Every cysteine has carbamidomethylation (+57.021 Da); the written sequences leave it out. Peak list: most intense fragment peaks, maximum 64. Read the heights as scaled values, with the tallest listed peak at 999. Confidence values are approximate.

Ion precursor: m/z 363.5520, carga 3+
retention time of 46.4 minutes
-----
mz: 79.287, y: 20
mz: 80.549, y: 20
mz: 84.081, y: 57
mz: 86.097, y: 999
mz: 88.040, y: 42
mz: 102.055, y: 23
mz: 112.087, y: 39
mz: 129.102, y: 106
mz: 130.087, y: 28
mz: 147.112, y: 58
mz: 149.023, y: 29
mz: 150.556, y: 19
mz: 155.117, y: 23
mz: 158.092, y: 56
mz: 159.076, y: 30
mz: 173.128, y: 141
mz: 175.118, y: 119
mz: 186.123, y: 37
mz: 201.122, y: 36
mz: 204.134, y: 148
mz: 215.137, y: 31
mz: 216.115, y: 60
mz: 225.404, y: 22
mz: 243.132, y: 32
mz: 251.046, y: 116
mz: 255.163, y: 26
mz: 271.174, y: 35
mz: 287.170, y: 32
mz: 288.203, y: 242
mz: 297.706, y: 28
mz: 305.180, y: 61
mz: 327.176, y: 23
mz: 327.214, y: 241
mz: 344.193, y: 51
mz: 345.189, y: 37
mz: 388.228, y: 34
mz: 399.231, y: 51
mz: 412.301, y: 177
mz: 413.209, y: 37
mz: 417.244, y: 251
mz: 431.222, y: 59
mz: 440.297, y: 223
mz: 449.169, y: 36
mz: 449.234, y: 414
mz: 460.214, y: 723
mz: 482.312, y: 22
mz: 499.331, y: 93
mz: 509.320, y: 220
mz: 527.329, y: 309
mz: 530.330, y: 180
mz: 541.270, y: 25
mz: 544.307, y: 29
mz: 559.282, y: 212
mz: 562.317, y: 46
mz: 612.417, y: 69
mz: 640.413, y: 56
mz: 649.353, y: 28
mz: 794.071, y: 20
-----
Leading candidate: RLGISLSGTGK [high, 99%]
PTMs: none
Formula: C46H85N15O15
Calculated monoisotopic mass: 1087.6350 Da
Precursor error: -0.7 ppm
Explained intensity: 61%
Bonds covered: 7 of 10
Organism: Bacillus atrophaeus
Fragment assignments:
84.081,imm K-NH3
86.097,imm L/I
112.087,imm R-NH3
129.102,y1-H2O
130.087,y1-NH3
147.112,y1
159.076,internal GT
173.128,internal IS-CO
186.123,y2-H2O
201.122,internal IS
204.134,y2
216.115,y5-H2O++
255.163,b5-H2O++
287.170,y3-H2O
305.180,y3
327.214,b3
344.193,y4-H2O
412.301,a4
431.222,y5-H2O
440.297,b4
449.234,y5
499.331,a5
509.320,b5-H2O
527.329,b5
544.307,y6-H2O
562.317,y6
612.417,a6
640.413,b6
649.353,y7
Probable co-eluting peptide: RSTDVLEIR/3 at m/z 363.54, with y1 175.118, y2 288.203, b3 345.189, y3 417.244, b4 460.214, y4 530.330, b5 559.282

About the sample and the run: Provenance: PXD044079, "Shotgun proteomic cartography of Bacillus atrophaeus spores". organism=Bacillus atrophaeus ATCC 9372. Conditions of this sample: strain: ATCC 9372; material: spores; extract: SDS-PAGE single band, trypsin digest. The digestion used trypsin. The mass spectrometer was Q Exactive HF.